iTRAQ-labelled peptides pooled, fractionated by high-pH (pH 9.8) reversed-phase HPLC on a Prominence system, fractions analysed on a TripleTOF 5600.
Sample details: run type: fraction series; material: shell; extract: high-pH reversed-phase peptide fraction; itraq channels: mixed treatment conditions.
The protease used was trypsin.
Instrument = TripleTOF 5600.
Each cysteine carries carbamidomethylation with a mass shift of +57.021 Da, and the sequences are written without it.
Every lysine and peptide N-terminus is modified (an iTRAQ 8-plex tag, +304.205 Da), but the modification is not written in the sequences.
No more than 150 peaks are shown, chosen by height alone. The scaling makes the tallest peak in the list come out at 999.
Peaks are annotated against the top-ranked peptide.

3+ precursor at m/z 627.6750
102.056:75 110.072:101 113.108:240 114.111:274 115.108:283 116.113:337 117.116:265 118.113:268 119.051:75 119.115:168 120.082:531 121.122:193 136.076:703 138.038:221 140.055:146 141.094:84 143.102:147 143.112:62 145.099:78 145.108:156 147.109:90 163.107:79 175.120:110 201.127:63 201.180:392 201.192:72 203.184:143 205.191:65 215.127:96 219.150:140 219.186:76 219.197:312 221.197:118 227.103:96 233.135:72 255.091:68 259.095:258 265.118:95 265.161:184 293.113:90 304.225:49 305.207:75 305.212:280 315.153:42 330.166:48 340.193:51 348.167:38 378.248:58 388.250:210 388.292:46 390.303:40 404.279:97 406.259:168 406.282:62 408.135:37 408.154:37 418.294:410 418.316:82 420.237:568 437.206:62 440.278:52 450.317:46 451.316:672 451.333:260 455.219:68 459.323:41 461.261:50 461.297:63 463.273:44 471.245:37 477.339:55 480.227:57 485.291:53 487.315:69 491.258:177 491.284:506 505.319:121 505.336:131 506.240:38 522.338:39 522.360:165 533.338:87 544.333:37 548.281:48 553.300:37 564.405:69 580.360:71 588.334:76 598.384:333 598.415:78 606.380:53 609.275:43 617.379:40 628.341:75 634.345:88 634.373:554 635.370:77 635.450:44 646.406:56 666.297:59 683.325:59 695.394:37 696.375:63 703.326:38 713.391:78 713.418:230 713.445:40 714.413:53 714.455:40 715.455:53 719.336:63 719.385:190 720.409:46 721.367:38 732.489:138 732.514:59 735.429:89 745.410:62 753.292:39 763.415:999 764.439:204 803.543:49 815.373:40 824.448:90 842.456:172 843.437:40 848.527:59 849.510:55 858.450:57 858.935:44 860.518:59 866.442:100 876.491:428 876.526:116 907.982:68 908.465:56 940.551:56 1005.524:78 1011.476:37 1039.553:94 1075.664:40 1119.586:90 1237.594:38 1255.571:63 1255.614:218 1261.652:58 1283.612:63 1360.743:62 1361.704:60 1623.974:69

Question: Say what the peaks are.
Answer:
451.316  y1
598.384  y2
713.418  y3
842.456  y4
1005.524  y5
406.259  b1
505.336  b2
634.373  b3
763.415  b4
876.491  b5
1039.553  b6
1283.612  b8
695.394  y3-H2O
696.375  y3-NH3
824.448  y4-H2O
487.315  b2-H2O
745.410  b4-H2O
477.339  a2
606.380  a3
471.245  int VEEI
102.056  imm(E)
136.076  imm(Y)
305.212  tag ion
113.108  reporter ion
114.111  reporter ion
115.108  reporter ion
116.113  reporter ion
117.116  reporter ion
118.113  reporter ion
119.115  reporter ion
121.122  reporter ion
635.370  b3 isotope

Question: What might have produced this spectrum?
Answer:
1) TVEEIYEDFK (confidence 0.99)

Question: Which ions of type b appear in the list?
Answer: b1, b2, b3, b4, b5, b6 and b8.

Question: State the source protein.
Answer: PHD finger protein ALFIN-LIKE (Ahy_A08g039013, A0A444Y8V9), residues 7 to 16.

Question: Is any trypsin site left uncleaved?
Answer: None.

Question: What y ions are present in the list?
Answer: y1, y2, y3, y4 and y5.